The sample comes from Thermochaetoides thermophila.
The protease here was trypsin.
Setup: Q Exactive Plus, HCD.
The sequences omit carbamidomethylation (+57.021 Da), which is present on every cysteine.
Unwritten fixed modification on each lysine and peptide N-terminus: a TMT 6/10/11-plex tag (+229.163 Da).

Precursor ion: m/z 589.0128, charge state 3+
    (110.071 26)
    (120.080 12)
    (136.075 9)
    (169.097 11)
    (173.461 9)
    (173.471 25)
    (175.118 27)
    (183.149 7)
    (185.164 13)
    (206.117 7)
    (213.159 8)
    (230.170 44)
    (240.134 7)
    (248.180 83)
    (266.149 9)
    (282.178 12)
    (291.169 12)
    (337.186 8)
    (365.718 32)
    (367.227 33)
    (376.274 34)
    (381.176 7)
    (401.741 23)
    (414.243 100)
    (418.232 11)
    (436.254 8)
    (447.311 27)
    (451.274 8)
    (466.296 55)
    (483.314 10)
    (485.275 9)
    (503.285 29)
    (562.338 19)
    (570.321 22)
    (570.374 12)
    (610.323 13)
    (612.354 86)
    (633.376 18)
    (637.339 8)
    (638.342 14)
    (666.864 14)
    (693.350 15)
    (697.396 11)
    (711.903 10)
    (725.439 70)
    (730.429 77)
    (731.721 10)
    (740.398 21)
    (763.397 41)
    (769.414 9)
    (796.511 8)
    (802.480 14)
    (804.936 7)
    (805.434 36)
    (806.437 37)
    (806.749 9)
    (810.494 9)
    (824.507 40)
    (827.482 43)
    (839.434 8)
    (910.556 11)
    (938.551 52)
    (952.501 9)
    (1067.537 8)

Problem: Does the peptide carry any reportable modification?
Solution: Negative.

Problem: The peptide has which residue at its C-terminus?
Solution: K = lysine.

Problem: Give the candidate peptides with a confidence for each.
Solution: GPVELVNPPADAK (confidence 0.99)

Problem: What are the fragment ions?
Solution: 414.243 (y6²⁺), 612.354 (b4), 730.429 (y5), 725.439 (b5), 938.551 (b7), 230.170 (whole tag), 827.482 (y6), 824.507 (b6), 376.274 (y1), 365.718 (y5²⁺), 447.311 (y2), 562.338 (y3), 633.376 (y4), 185.164 (internal LV-CO), 169.097 (internal PA), 910.556 (a7), 483.314 (b3), 266.149 (internal PPA), 796.511 (a6), 213.159 (internal LV), 381.176 (internal PPAD)

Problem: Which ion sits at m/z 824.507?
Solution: The signal at m/z 824.507 corresponds to b6, namely the first 6 residues (GPVELV), charge 1+.

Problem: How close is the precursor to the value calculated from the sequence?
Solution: The calculated value is m/z 589.0135, and the resulting error is -1.2 ppm.

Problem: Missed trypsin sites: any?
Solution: None.